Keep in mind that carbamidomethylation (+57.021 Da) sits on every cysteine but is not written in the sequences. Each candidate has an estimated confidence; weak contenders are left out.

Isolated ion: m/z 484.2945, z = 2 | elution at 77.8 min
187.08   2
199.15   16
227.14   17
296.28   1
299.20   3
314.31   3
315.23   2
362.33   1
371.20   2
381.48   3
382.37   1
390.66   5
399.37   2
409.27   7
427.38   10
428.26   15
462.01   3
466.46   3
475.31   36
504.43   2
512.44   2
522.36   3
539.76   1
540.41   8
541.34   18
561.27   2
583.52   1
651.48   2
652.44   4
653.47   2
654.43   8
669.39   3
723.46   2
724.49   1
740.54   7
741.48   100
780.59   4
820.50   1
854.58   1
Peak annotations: y2 (314.31); y3-H2O (409.27); y3 (427.38); b5 (428.26); p-H2O²⁺ (475.31); y4-H2O (522.36); y4 (540.41); b6 (541.34); b7 (654.43); y6 (740.54); y7-NH3 (780.59)
Sequence: GIGSLLLER(+10.01)
Conf.: 99%
Formula: C36[13C]6H76N8[15N]4O13
Theoretical neutral mass: 966.5737 Da
Precursor mass error: +0.7 ppm
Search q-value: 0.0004
Neutral mass: 966.574 Da
Order not shown by the fragments: G1-G3, S4-L5, E8-R9

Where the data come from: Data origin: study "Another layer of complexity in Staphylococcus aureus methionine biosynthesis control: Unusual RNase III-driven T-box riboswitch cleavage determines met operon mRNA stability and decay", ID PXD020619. Sampled organism(s): Staphylococcus aureus subsp. aureus str. Newman. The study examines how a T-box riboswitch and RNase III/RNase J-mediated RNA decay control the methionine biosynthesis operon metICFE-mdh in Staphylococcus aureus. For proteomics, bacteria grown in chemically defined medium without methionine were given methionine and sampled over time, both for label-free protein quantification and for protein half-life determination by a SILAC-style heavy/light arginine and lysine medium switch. Cleaved with trypsin. Tandem mass spectra were obtained by CID. Fragment masses are of low resolution, good to about 0.5 m/z.